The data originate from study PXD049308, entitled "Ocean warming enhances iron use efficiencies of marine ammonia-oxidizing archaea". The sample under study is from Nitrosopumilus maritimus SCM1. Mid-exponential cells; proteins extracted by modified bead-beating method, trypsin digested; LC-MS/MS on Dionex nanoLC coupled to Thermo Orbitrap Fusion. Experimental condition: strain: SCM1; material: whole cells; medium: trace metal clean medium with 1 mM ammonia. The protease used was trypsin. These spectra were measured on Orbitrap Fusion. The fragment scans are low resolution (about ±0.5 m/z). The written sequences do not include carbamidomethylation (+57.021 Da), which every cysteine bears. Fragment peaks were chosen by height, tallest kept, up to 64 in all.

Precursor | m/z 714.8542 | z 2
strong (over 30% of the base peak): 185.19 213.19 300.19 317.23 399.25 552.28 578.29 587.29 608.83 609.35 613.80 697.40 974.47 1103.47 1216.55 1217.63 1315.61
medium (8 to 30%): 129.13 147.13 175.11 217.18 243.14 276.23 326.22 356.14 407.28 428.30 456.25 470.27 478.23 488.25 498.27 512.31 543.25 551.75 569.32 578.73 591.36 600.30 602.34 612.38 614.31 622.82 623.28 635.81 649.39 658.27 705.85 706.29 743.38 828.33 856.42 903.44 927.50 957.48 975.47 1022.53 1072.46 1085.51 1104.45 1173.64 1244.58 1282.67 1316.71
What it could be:
#1 LVIEACHQAMEK, very strong, 99%
Chemical formula: C60H101N17O19S2 | Error: +2.6 ppm | Backbone bonds with an ion: 10 of 11 | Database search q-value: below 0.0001 | From protein: methionine synthase (Nmar_1268, A9A1I5) | Residues: 174-185 | Taxon: Nitrosopumilus maritimus | Observed mass: 1427.694 Da
Identified fragments:
| m/z | ion |
|---|---|
| 147.13 | y1+ |
| 276.23 | y2+ |
| 407.28 | y3+ |
| 478.23 | y4+ |
| 743.38 | y6+ |
| 903.44 | y7+ |
| 974.47 | y8+ |
| 1103.47 | y9+ |
| 552.28 | y9++ |
| 1216.55 | y10+ |
| 608.83 | y10++ |
| 1315.61 | y11+ |
| 213.19 | b2+ |
| 326.22 | b3+ |
| 1022.53 | b9+ |
| 1282.67 | b11+ |
| 129.13 | y1-H2O+ |
| 1085.51 | y9-H2O+ |
| 185.19 | a2+ |
| 498.27 | a5+ |
| 705.85 | p-H2O++ |
| 975.47 | y8+ M+1 |
| 1104.45 | y9+ M+1 |
| 1217.63 | y10+ M+1 |
| 1316.71 | y11+ M+1 |